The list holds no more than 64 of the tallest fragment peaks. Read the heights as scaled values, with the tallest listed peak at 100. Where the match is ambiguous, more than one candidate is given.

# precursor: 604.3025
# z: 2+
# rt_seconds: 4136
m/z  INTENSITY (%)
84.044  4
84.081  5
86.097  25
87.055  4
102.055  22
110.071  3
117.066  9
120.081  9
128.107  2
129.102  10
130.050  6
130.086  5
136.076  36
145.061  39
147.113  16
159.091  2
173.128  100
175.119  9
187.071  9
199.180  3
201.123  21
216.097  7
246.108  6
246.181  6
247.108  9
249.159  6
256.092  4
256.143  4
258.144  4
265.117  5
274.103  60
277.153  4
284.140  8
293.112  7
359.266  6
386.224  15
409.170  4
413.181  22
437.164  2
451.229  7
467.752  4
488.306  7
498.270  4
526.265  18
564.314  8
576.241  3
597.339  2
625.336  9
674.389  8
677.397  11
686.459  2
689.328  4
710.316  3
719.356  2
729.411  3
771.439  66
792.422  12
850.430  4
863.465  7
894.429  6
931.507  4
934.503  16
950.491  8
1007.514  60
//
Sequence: SGEYPWEIVK
Confidence: secure
Formula: C57H82N12O17; Theoretical neutral mass: 1206.5921 Da; Precursor mass error: -1.4 ppm; Bonds covered: 8 of 9; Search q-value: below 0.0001; Observed mass: 1206.590 Da
Explained peaks:
m/z 147.113: y1
m/z 246.181: y2
m/z 359.266: y3
m/z 488.306: y4
m/z 674.389: y5
m/z 771.439: y6
m/z 386.224: y6++
m/z 934.503: y7
m/z 467.752: y7++
m/z 145.061: b2
m/z 274.103: b3
m/z 437.164: b4
m/z 129.102: y1-H2O
m/z 130.086: y1-NH3
m/z 256.092: b3-H2O
m/z 117.066: a2
m/z 246.108: a3
m/z 409.170: a4
m/z 187.071: internal GE
m/z 256.143: internal PW-CO
m/z 265.117: internal EY-CO
m/z 284.140: internal PW
m/z 293.112: internal EY
m/z 413.181: internal PWE
m/z 526.265: internal PWEI
m/z 576.241: internal EYPW
m/z 625.336: internal PWEIV
m/z 84.044: E-H2O immonium
m/z 84.081: K-NH3 immonium
m/z 86.097: L/I immonium
m/z 102.055: E immonium
m/z 136.076: Y immonium
m/z 159.091: W immonium
Probably mixed in: SIGSADLLFER, 2+, precursor 604.32. Ions: y1 175.119, b2 201.123, b3 258.144, y3 451.229, y4 564.314, y5 677.397, y6 792.422, y7 863.465, y8 950.491, y9 1007.514

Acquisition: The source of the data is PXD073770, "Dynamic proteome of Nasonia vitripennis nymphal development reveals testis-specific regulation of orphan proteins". The sample was sourced from Nasonia vitripennis. The sample was digested using trypsin. Analysis was carried out on Q Exactive HF.